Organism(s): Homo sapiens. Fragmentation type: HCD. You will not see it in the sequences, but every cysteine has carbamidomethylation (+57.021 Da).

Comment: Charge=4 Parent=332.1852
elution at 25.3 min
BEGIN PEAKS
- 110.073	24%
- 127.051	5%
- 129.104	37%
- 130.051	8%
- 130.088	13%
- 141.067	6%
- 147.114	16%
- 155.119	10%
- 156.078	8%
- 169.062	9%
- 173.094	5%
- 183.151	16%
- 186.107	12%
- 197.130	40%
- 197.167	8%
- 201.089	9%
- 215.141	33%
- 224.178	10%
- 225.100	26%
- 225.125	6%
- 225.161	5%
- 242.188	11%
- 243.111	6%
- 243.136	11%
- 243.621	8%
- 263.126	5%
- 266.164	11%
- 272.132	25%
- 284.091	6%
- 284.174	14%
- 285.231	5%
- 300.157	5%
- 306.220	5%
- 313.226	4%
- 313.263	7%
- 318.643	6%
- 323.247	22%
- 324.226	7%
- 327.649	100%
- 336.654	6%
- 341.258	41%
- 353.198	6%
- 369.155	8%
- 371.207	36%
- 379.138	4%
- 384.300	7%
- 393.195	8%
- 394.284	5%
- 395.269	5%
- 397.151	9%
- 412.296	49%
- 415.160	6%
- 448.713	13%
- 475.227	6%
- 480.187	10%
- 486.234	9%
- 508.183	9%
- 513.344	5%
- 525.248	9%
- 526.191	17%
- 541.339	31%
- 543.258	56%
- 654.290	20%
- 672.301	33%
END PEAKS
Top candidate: KLVAELEGDSHK
Estimated confidence: 0.99
Molecular formula: C57H96N16O20
Monoisotopic mass: 1324.6987 Da
Precursor mass error: +9.8 ppm
Bonds covered: 10 of 11
Species: Homo sapiens
Observed mass: 1324.712 Da
Matched peaks: 327.649 y6-H2O 2+, 543.258 y5, 412.296 b4, 341.258 b3, 129.104 y1-H2O, 371.207 y3, 215.141 internal-EL-CO, 672.301 y6, 541.339 b5, 225.100 internal-SH, 272.132 y5 2+, 110.073 H immonium, 323.247 b3-H2O, 654.290 y6-H2O, 147.114 y1, 284.174 y2, 448.713 y8-H2O 2+, 130.088 y1-NH3, 186.107 y3 2+, 242.188 b2, 243.136 internal-EL, 266.164 y2-H2O, 224.178 b2-H2O, 397.151 internal-GDSH, 525.248 y5-H2O, 486.234 y4, 201.089 internal-AE, 243.621 y4 2+, 393.195 y7 2+, 384.300 a4, 313.263 a3, 225.125 internal-EL-H2O, 336.654 y6 2+, 353.198 y3-H2O, 300.157 internal-VAE, 173.094 internal-AE-CO, 225.161 b2-NH3, 395.269 b4-NH3, 394.284 b4-H2O, 513.344 a5, 263.126 y5-H2O 2+